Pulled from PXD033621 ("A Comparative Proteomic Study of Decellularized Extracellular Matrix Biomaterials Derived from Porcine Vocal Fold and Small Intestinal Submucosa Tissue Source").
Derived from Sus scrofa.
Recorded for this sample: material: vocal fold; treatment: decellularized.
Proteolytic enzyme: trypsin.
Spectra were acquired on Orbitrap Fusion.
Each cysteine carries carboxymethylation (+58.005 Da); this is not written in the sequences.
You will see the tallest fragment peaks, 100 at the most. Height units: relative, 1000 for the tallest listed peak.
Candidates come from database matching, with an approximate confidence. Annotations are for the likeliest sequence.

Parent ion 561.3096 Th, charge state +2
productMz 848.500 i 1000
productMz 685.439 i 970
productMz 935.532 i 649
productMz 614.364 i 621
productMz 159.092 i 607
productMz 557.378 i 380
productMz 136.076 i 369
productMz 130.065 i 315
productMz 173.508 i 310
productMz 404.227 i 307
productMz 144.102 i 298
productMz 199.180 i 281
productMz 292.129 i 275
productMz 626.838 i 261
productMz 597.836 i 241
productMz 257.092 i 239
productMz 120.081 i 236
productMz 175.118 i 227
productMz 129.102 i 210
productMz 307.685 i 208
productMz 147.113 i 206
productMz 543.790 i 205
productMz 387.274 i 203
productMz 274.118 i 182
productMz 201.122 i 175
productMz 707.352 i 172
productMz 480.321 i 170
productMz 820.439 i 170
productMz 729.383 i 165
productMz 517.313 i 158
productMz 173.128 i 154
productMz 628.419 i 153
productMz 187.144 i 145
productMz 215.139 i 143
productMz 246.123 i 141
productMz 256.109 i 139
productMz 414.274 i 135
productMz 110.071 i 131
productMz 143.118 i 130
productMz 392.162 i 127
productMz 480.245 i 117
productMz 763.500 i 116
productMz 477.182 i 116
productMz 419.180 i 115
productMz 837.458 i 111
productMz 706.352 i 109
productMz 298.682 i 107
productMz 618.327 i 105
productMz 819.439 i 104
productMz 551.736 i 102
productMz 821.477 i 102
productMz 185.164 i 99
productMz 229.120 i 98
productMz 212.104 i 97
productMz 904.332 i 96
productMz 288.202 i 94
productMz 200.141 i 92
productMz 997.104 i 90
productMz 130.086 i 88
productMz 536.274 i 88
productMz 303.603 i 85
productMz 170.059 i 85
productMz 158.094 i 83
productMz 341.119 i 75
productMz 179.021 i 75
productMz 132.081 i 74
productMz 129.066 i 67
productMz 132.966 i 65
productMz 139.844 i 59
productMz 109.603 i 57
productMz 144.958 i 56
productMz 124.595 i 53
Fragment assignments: 136.076 Y immonium | 158.094 y(1)-NH3 | 159.092 W immonium | 175.118 y(1) | 246.123 a(2) | 256.109 b(2)-H2O | 274.118 b(2) | 288.202 y(2) | 292.129 internal YGA | 387.274 y(3) | 557.378 y(5) | 628.419 y(6) | 685.439 y(7) | 848.500 y(8) | 935.532 y(9)
Suggested sequence: WSYGAGIVLR, confident, 99%
Chemical formula: C53H80N14O13
Theoretical neutral mass: 1120.6029 Da
Precursor error: +1.5 ppm
Neutral mass: 1120.605 Da